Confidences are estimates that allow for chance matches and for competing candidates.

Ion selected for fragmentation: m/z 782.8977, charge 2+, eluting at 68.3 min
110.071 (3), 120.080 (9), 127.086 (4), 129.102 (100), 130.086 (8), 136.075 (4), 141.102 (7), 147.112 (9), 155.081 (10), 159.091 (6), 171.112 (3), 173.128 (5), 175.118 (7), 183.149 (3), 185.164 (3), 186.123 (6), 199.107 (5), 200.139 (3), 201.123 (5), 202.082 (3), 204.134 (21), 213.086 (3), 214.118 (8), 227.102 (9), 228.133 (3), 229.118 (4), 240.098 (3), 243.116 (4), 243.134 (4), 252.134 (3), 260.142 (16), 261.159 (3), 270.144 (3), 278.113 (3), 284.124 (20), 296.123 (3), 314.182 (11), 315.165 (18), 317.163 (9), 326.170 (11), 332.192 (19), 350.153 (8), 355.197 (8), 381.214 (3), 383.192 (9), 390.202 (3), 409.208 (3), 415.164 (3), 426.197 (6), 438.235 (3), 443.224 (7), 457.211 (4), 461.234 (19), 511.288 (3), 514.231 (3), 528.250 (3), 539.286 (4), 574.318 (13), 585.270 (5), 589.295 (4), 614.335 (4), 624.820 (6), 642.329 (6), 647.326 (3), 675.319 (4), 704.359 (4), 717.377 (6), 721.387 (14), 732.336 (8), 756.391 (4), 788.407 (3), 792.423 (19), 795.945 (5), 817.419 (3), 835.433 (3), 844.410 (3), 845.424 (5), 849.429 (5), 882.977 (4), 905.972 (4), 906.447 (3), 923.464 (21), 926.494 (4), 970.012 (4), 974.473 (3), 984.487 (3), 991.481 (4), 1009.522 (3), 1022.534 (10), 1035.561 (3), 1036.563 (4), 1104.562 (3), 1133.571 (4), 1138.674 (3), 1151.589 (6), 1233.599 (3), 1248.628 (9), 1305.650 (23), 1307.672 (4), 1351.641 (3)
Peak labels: 147.112 (y1), 204.134 (y2), 332.192 (y3), 461.234 (y4), 574.318 (y5), 721.387 (y6), 792.423 (y7), 923.464 (y8), 1022.534 (y9), 1248.628 (y11), 624.820 (y11++), 1305.650 (y12), 717.377 (y13++), 260.142 (b2), 317.163 (b3), 642.329 (b6), 844.410 (b8), 991.481 (b9), 1104.562 (b10), 1233.599 (b11), 129.102 (y1-H2O), 130.086 (y1-NH3), 186.123 (y2-H2O), 314.182 (y3-H2O), 315.165 (y3-NH3), 443.224 (y4-H2O), 704.359 (y6-NH3), 1133.571 (y10-H2O), 243.116 (b2-NH3), 614.335 (a6), 127.086 (int GP-CO), 155.081 (int GP), 199.107 (int PE-CO), 201.123 (int EV-CO), 227.102 (int PE), 229.118 (int EV), 243.134 (int IE), 261.159 (int FI), 284.124 (int GPE), 326.170 (int PEV), 350.153 (int MAF), 383.192 (int GPEV), 390.202 (int FIE), 457.211 (int PEVM), 528.250 (int PEVMA), 675.319 (int PEVMAF), 120.080 (immonium F)
First choice: MKGPEVMAFIEQGK - confident, 99%
Elemental formula: C69H113N17O20S2
Calculated monoisotopic mass: 1563.7789 Da
Precursor mass error: +1.2 ppm
Bonds covered: 12 of 13
From protein: Tyrosine-protein kinase ZAP-70 (ZAP70, P43403)
Position in protein: 543-556
Neutral mass: 1563.781 Da

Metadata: The sample derives from Homo sapiens. Experimental condition: clinical group: histologically normal; time: adult; material: CD8+ T cells; extract: SDS-PAGE gel protein fractionation; method: gel fractionation, LTQ Orbitrap Elite; fraction: 12. The proteins underwent trypsin digestion. Peptides were fragmented with HCD.